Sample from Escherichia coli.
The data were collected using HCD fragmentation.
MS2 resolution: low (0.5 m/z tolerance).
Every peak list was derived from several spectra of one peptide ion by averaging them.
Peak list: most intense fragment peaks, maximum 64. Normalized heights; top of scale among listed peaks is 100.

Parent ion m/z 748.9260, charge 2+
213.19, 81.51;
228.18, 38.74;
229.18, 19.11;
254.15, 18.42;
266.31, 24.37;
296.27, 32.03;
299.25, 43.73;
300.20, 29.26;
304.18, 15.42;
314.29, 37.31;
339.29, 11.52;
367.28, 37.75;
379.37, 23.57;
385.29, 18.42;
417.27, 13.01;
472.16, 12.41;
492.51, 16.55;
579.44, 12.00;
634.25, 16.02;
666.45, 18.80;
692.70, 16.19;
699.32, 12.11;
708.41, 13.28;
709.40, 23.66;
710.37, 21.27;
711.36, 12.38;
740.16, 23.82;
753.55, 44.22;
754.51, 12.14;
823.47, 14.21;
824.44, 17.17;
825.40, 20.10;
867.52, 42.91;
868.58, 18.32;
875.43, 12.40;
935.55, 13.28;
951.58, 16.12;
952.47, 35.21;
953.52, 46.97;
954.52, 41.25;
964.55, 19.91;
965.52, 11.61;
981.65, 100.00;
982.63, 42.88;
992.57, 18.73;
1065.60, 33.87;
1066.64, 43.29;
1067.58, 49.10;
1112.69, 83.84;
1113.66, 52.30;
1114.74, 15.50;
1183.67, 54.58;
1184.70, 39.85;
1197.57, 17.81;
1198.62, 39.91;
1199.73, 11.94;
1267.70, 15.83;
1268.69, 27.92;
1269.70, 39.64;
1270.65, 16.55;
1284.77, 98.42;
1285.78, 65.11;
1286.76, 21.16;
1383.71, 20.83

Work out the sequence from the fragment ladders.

Neutral precursor mass: 1495.837 Da, from m/z 748.9260 at charge 2+.

y series, read from the C-terminus, starting from water plus a proton (19.018):
y? 379.37: +360.35 = a gap (residues unknown)
y? 492.51: +113.14 = L/I
y? 579.44: +86.93 = S
y? 666.45: +87.01 = S
y? 753.55: +87.10 = S
y? 867.52: +113.97 = N
y? 981.65: +114.13 = N
y? 1112.69: +131.04 = M
y? 1183.67: +70.98 = A
y? 1284.77: +101.10 = T
y? 1383.71: +98.94 = V
Last y -> MH+ (whole peptide): 113.13 = L/I

b series, N-terminal end first, starting from the mass of a proton (1.007):
b2 213.19: +212.18 = a mass that would fit D + P, or L/I + V
b3 314.29: +101.10 = T
b4 385.29: +71.00 = A

From these steps alone: LVTAMNNSSSL<360.35>. Each L may be isoleucine.

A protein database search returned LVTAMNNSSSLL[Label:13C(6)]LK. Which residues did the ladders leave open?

Gap 360.35 -> L[Label:13C(6)]LK (360.283)
The whole peptide comes to 1495.838 Da, against 1495.837 measured.

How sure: very high
Fragment annotation:
- 379.37: y3 +L[Label:13C(6)]LK
- 492.51: y4 +L
- 579.44: y5 +S
- 666.45: y6 +S
- 753.55: y7 +S
- 867.52: y8 +N
- 981.65: y9 +N
- 1112.69: y10 +M
- 1183.67: y11 +A
- 1284.77: y12 +T
- 1383.71: y13 +V
- 692.70: y13(2+)
- 213.19: b2 +LV
- 314.29: b3 +T
- 385.29: b4 +A
- 1267.70: y12-NH3
- 296.27: b3-H2O
- 367.28: b4-H2O
- 740.16: parent-H2O(2+)
- 754.51: y7 isotope
- 868.58: y8 isotope
- 982.63: y9 isotope
- 1113.66: y10 isotope
- 1184.70: y11 isotope
- 1285.78: y12 isotope